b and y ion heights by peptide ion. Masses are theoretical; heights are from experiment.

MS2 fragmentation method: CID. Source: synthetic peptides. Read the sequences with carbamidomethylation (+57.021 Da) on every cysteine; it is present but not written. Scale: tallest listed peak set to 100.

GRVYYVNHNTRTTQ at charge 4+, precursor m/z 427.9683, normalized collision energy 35
486.236,100 "y_8(2+)"
535.771,73 "y_9(2+)"
617.302,55 "y_10(2+)"
320.166,36 "b_5(2+)"
521.599,31 "b_13(3+)"
369.700,30 "b_6(2+)"
411.871,29 "y_10(3+)"
476.262,22 "b_4"
639.325,18 "b_5"
357.516,16 "y_9(3+)"
313.198,13 "b_3"
454.234,9 "b_11(3+)"
487.916,5 "b_12(3+)"
147.076,5 "y_1"
238.634,4 "b_4(2+)"
551.281,4 "y_13(3+)"
214.130,4 "b_2"
466.225,3 "y_11(3+)"
402.200,3 "b_10(3+)"
505.273,2 "y_4"
552.273,2 "b_9(2+)"
495.251,2 "b_8(2+)"
349.172,2 "y_3"
720.363,1 "y_6"
368.518,1 "b_9(3+)"
698.834,1 "y_11(2+)"
324.493,1 "y_8(3+)"
606.321,1 "y_5"
602.797,1 "b_10(2+)"
248.124,1 "y_2"
286.479,1 "y_7(3+)"
360.685,1 "y_6(2+)"
330.503,1 "b_8(3+)"
253.140,1 "y_4(2+)"
738.393,1 "b_6"
157.103,1 "b_3(2+)"
857.422,1 "y_7"
426.722,1 "b_7(2+)"
731.371,1 "b_12(2+)"
826.419,1 "y_13(2+)"
1070.534,1 "y_9"

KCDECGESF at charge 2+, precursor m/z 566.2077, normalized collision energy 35
483.668,100 "b_8(2+)"
879.297,72 "b_7"
693.233,41 "b_5"
966.329,40 "b_8"
253.118,37 "y_2"
728.256,23 "y_6"
599.213,21 "y_5"
166.086,19 "y_1"
404.160,10 "b_3"
750.255,10 "b_6"
1003.313,9 "y_8"
440.152,8 "b_7(2+)"
439.182,8 "y_4"
843.283,7 "y_7"
382.161,6 "y_3"
347.120,4 "b_5(2+)"
289.133,3 "b_2"
267.105,2 "b_4(2+)"

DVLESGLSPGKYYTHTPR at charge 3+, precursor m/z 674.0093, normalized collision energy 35
782.399,100 "y_14(2+)"
846.921,83 "y_15(2+)"
903.463,81 "y_16(2+)"
738.883,44 "y_13(2+)"
653.831,42 "y_11(2+)"
610.315,28 "y_10(2+)"
611.326,17 "y_5"
710.373,12 "y_12(2+)"
601.283,9 "b_6"
215.103,8 "b_2"
774.389,8 "y_6"
328.187,8 "b_3"
510.278,7 "y_4"
457.229,6 "b_4"
544.261,5 "b_5"
801.399,5 "b_8"
937.453,5 "y_7"
714.367,4 "b_7"
373.219,4 "y_3"
824.404,4 "b_15(2+)"
874.928,4 "b_16(2+)"
255.643,3 "y_4(2+)"
1246.631,2 "b_12"
272.172,2 "y_2"
387.698,2 "y_6(2+)"
469.230,2 "y_7(2+)"
755.875,2 "b_14(2+)"
306.167,2 "y_5(2+)"
542.288,1 "b_11(2+)"
533.277,1 "y_8(2+)"
1083.568,1 "b_11"
1065.548,1 "y_8"
623.819,1 "b_12(2+)"
705.351,1 "b_13(2+)"
923.455,1 "b_17(2+)"
1219.622,1 "y_10"
1122.569,1 "y_9"
955.473,1 "b_10"
1510.742,1 "b_14"
1409.695,1 "b_13"
898.452,1 "b_9"
187.113,1 "y_3(2+)"
1563.791,1 "y_14"

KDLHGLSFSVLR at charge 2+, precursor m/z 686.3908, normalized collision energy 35
878.509,100 "y_8"
622.343,45 "y_11(2+)"
708.404,33 "y_6"
494.272,30 "b_4"
1015.568,29 "y_9"
508.288,22 "y_9(2+)"
564.830,21 "y_10(2+)"
664.378,20 "b_6"
1128.652,19 "y_10"
821.488,18 "y_7"
621.372,12 "y_5"
1197.663,7 "b_11"
357.213,7 "b_3"
551.294,6 "b_5"
1243.679,5 "y_11"
244.129,5 "b_2"
474.303,5 "y_4"
751.410,5 "b_7"
985.510,3 "b_9"
288.203,2 "y_2"
898.478,2 "b_8"
387.271,2 "y_3"
599.335,2 "b_11(2+)"
542.793,2 "b_10(2+)"
1084.579,2 "b_10"
376.208,1 "b_7(2+)"
354.706,1 "y_6(2+)"
493.259,1 "b_9(2+)"
411.248,1 "y_7(2+)"
332.692,1 "b_6(2+)"

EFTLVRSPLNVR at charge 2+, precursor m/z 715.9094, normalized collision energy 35
651.388,100 "y_11(2+)"
685.399,61 "y_6"
598.367,22 "y_5"
746.420,13 "b_6"
1256.700,13 "b_11"
1157.631,12 "b_10"
833.452,7 "b_7"
1043.588,7 "b_9"
527.330,6 "y_9(2+)"
378.166,5 "b_3"
577.854,3 "y_10(2+)"
470.788,3 "y_8(2+)"
388.230,3 "y_3"
274.187,2 "y_2"
343.203,2 "y_6(2+)"
277.118,2 "b_2"
491.250,2 "b_4"
841.500,2 "y_7"
579.319,2 "b_10(2+)"
590.318,2 "b_5"
501.314,2 "y_4"
421.254,1 "y_7(2+)"
628.854,1 "b_11(2+)"
940.569,1 "y_8"
522.298,1 "b_9(2+)"
930.504,1 "b_8"
1154.700,1 "y_10"
465.756,1 "b_8(2+)"
417.229,1 "b_7(2+)"
1053.653,1 "y_9"
1301.769,1 "y_11"

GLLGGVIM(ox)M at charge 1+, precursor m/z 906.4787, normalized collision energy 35
610.392,100 "b_7"
757.428,92 "b_8"
736.373,57 "y_7"
497.308,54 "b_6"
410.178,51 "y_3"
623.289,38 "y_6"
297.094,9 "y_2"
566.268,9 "y_5"
509.246,6 "y_4"
398.240,3 "b_5"
341.218,2 "b_4"
849.457,1 "y_8"

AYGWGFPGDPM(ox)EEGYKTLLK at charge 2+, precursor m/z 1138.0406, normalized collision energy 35
1324.530,100 "b_12"
1324.682,100 "y_11"
1593.783,58 "y_14"
951.400,39 "b_9"
951.551,39 "y_8"
682.298,29 "b_6"
797.395,14 "y_14(2+)"
899.440,8 "y_16(2+)"
822.508,7 "y_7"
870.929,7 "y_15(2+)"
535.230,6 "b_5"
992.480,5 "y_17(2+)"
1080.594,5 "y_9"
765.487,5 "y_6"
474.329,4 "y_4"
1797.873,4 "y_16"
1496.730,4 "y_13"
662.844,3 "y_11(2+)"
1064.988,3 "b_19(2+)"
1102.522,3 "y_19(2+)"
478.208,2 "b_4"
1439.709,2 "y_12"
1453.573,2 "b_13"
602.424,2 "y_5"
836.373,2 "b_8"
1740.851,2 "y_15"
1673.658,2 "b_15"
720.358,1 "y_12(2+)"
614.318,1 "y_10(2+)"
779.351,1 "b_7"
1801.753,1 "b_16"
373.281,1 "y_3"
1195.488,1 "b_11"
1048.452,1 "b_10"
901.380,1 "b_16(2+)"
1510.594,1 "b_14"
1902.800,1 "b_17"
1227.629,1 "y_10"
1983.952,1 "y_17"

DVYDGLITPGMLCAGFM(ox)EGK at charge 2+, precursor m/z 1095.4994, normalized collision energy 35
1313.569,100 "y_12"
1414.616,71 "y_13"
877.430,39 "b_8"
776.383,21 "b_7"
663.298,21 "b_6"
1527.700,13 "y_14"
915.370,12 "y_8"
1031.504,11 "b_10"
1028.454,10 "y_9"
988.452,8 "y_18(2+)"
1275.629,7 "b_12"
1216.516,6 "y_11"
849.407,6 "y_16(2+)"
764.354,5 "y_14(2+)"
755.339,5 "y_7"
684.302,4 "y_6"
1162.545,3 "b_11"
657.288,3 "y_12(2+)"
627.281,3 "y_5"
1506.697,3 "b_14"
1435.660,3 "b_13"
906.920,2 "y_17(2+)"
1159.495,2 "y_10"
1697.806,2 "y_16"
580.251,2 "y_10(2+)"
1710.787,2 "b_16"
378.166,2 "b_3"
974.483,1 "b_9"
1563.718,1 "b_15"
493.193,1 "b_4"
550.214,1 "b_5"
480.212,1 "y_4"
1857.822,1 "b_17"
1037.986,1 "y_19(2+)"
1640.784,1 "y_15"
333.177,1 "y_3"
1986.865,1 "b_18"
1812.833,1 "y_17"

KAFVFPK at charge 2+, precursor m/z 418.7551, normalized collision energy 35
708.408,100 "y_6"
637.371,47 "y_5"
244.166,23 "y_2"
593.345,21 "b_5"
391.234,10 "y_3"
490.302,8 "y_4"
690.397,6 "b_6"
446.276,6 "b_4"
147.113,4 "y_1"
200.139,3 "b_2"
347.208,2 "b_3"
319.189,2 "y_5(2+)"
345.702,1 "b_6(2+)"
297.176,1 "b_5(2+)"

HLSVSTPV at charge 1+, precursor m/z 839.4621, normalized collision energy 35
625.330,100 "b_6"
589.319,71 "y_6"
437.251,24 "b_4"
251.150,13 "b_2"
524.283,13 "b_5"
338.182,7 "b_3"
722.383,2 "b_7"
403.219,1 "y_4"
316.187,1 "y_3"
702.403,1 "y_7"
502.287,1 "y_5"